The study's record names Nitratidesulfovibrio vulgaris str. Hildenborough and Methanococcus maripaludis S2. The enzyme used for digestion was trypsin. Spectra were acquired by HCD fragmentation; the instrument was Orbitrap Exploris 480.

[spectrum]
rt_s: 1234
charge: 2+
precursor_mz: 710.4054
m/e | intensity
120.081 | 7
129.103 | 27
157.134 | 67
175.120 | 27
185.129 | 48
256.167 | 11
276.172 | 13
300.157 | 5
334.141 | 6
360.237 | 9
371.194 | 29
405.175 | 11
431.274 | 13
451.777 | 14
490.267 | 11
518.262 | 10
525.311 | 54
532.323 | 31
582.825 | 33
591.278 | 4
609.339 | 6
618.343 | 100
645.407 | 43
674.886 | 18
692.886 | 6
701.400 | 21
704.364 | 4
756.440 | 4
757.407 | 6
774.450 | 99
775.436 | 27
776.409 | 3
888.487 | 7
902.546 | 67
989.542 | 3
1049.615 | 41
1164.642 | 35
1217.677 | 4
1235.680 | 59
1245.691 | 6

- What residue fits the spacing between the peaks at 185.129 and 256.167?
  Peak-to-peak difference 71.038; matches alanine (A), residue mass 71.037.

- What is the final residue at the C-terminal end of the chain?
  R, arginine.

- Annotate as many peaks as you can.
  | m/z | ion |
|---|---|
| 175.120 | y1 |
| 360.237 | y3 |
| 431.274 | y4 |
| 532.323 | y5 |
| 645.407 | y6 |
| 774.450 | y7 |
| 902.546 | y8 |
| 451.777 | y8 2+ |
| 1049.615 | y9 |
| 525.311 | y9 2+ |
| 1164.642 | y10 |
| 582.825 | y10 2+ |
| 1235.680 | y11 |
| 618.343 | y11 2+ |
| 674.886 | y12 2+ |
| 185.129 | b2 |
| 256.167 | b3 |
| 371.194 | b4 |
| 518.262 | b5 |
| 888.487 | b8 |
| 989.542 | b9 |
| 1245.691 | b12 |
| 756.440 | y7-H2O |
| 1217.677 | y11-H2O |
| 609.339 | y11-H2O 2+ |
| 157.134 | a2 |
| 490.267 | a5 |
| 701.400 | precursor-H2O 2+ |
| 276.172 | int FK |
| 300.157 | int IAD |
| 334.141 | int ADF |
| 120.081 | imm. F |

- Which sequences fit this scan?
  1) AIADFKELTAGKR | 99%

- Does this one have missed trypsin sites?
  The number of missed sites is 2: after K6 and K12.

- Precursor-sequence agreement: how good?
  Error +5.7 ppm vs. calculated m/z 710.4014.